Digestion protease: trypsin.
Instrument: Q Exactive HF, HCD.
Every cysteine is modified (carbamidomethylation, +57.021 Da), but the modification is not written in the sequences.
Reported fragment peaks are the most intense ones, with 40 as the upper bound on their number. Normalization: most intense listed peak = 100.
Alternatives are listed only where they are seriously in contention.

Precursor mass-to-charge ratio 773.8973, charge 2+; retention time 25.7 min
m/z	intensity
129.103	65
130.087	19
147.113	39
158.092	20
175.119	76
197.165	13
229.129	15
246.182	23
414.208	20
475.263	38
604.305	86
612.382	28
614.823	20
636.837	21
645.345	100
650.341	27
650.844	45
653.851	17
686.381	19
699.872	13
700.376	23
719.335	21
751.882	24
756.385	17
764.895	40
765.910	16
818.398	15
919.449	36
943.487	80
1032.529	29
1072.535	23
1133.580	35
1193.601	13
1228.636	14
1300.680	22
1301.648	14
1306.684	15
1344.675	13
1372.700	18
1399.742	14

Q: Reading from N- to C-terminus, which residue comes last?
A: Arginine, symbol R.

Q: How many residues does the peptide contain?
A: 15 residues.

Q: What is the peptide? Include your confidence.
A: AADRTLTVDEASAAR (confidence 0.99)

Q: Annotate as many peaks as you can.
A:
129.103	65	unassigned
130.087	19	unassigned
147.113	39	unassigned
158.092	20	y1-NH3
175.119	76	y1
197.165	13	unassigned
229.129	15	y2-NH3
246.182	23	unassigned
414.208	20	b4
475.263	38	y5
604.305	86	y6
612.382	28	unassigned
614.823	20	unassigned
636.837	21	y12-NH3^2
645.345	100	y12^2
650.341	27	unassigned
650.844	45	unassigned
653.851	17	unassigned
686.381	19	unassigned
699.872	13	unassigned
700.376	23	unassigned
719.335	21	y7
751.882	24	unassigned
756.385	17	unassigned
764.895	40	precursor-H2O^2
765.910	16	unassigned
818.398	15	y8
919.449	36	y9
943.487	80	b9
1032.529	29	y10
1072.535	23	b10
1133.580	35	y11
1193.601	13	unassigned
1228.636	14	unassigned
1300.680	22	unassigned
1301.648	14	b13
1306.684	15	unassigned
1344.675	13	unassigned
1372.700	18	unassigned
1399.742	14	unassigned

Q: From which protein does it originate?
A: Phenylalanine--tRNA ligase beta subunit (pheT, A0ABY6I5A8), residues 805 to 819.

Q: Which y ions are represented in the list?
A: y1, y5, y6, y7, y8, y9, y10, y11 and y12.